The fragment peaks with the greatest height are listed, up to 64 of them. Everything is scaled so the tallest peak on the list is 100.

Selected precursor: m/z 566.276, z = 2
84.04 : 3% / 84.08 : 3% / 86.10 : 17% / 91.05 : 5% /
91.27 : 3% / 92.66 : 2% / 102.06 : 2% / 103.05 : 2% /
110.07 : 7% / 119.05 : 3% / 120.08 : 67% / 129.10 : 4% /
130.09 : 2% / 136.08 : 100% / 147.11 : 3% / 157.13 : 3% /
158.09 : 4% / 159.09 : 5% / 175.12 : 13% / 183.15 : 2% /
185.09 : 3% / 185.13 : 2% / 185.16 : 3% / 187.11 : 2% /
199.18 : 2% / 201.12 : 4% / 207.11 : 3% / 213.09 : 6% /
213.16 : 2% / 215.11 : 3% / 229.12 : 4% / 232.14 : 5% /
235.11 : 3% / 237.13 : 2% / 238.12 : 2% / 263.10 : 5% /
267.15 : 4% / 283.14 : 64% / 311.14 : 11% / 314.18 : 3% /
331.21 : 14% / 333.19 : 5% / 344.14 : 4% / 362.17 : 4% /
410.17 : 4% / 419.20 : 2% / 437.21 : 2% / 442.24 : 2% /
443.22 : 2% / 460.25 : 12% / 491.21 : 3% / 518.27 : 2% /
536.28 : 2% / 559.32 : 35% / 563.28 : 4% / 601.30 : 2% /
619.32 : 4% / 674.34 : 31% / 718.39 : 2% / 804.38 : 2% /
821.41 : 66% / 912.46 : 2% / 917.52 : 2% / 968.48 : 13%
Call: YFFDVEVGR
ID confidence: very strong
Other contenders: none
Theoretical neutral mass: 1130.5397 Da
Explained intensity: 80%
Bond coverage: 8 of 8
Measured neutral mass: 1130.537 Da
Residues the ladder does not order: none
Ion assignments:
84.04 : 3% (Imm-E-H2O) / 84.08 : 3% (unknown) / 86.10 : 17% (unknown) / 91.05 : 5% (unknown) /
91.27 : 3% (unknown) / 92.66 : 2% (unknown) / 102.06 : 2% (Imm-E) / 103.05 : 2% (unknown) /
110.07 : 7% (unknown) / 119.05 : 3% (unknown) / 120.08 : 67% (Imm-F) / 129.10 : 4% (unknown) /
130.09 : 2% (unknown) / 136.08 : 100% (Imm-Y) / 147.11 : 3% (unknown) / 157.13 : 3% (unknown) /
158.09 : 4% (y1-NH3) / 159.09 : 5% (unknown) / 175.12 : 13% (y1) / 183.15 : 2% (unknown) /
185.09 : 3% (unknown) / 185.13 : 2% (unknown) / 185.16 : 3% (unknown) / 187.11 : 2% (unknown) /
199.18 : 2% (unknown) / 201.12 : 4% (VE-CO internal) / 207.11 : 3% (unknown) / 213.09 : 6% (unknown) /
213.16 : 2% (unknown) / 215.11 : 3% (y2-NH3) / 229.12 : 4% (VE internal) / 232.14 : 5% (y2) /
235.11 : 3% (FD-CO internal) / 237.13 : 2% (unknown) / 238.12 : 2% (unknown) / 263.10 : 5% (FD internal) /
267.15 : 4% (unknown) / 283.14 : 64% (a2) / 311.14 : 11% (b2) / 314.18 : 3% (y3-NH3) /
331.21 : 14% (y3) / 333.19 : 5% (unknown) / 344.14 : 4% (DVE internal) / 362.17 : 4% (FDV internal) /
410.17 : 4% (FFD internal) / 419.20 : 2% (unknown) / 437.21 : 2% (unknown) / 442.24 : 2% (y4-H2O) /
443.22 : 2% (y4-NH3) / 460.25 : 12% (y4) / 491.21 : 3% (FDVE internal) / 518.27 : 2% (unknown) /
536.28 : 2% (unknown) / 559.32 : 35% (y5) / 563.28 : 4% (unknown) / 601.30 : 2% (unknown) /
619.32 : 4% (unknown) / 674.34 : 31% (y6) / 718.39 : 2% (unknown) / 804.38 : 2% (y7-NH3) /
821.41 : 66% (y7) / 912.46 : 2% (unknown) / 917.52 : 2% (unknown) / 968.48 : 13% (y8)

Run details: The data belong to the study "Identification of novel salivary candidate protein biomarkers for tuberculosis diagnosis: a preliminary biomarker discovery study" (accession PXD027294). Sample source (organism): Homo sapiens. Recorded for this sample: material: saliva. enzyme=trypsin. Which instrument and fragmentation? Q Exactive and HCD.